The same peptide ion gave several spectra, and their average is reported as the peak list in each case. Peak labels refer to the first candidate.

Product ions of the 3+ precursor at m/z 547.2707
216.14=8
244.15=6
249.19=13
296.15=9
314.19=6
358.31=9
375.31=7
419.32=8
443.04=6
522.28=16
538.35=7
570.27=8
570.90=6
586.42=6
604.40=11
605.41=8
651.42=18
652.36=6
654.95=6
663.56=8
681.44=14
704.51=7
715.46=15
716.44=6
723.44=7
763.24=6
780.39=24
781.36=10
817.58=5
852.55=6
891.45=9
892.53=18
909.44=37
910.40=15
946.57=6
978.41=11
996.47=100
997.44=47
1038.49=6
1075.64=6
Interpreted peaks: {"y5": 586.42, "y6 +H": 723.44, "y7 +E": 852.55, "y8 +W": 1038.49, "y9++ +T": 570.27, "y10++ +W": 663.56, "y12++ +EA": 763.24, "b2 +NE": 244.15, "a2": 216.14}
Proposed sequence: NEAWTWEHQALVR
Confidence: 0.90
PTMs: none
Molecular formula: C74H106N22O21
Monoisotopic mass: 1638.7903 Da
Share of listed intensity explained: 12%
Source protein: Bifunctional glutamine synthetase adenylyltransferase/adenylyl-removing enzyme (glnE, P30870)
Position in protein: 777-789

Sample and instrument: organism=Escherichia coli. Fragment ions were generated by HCD. Fragment m/z values are accurate only to about 0.5.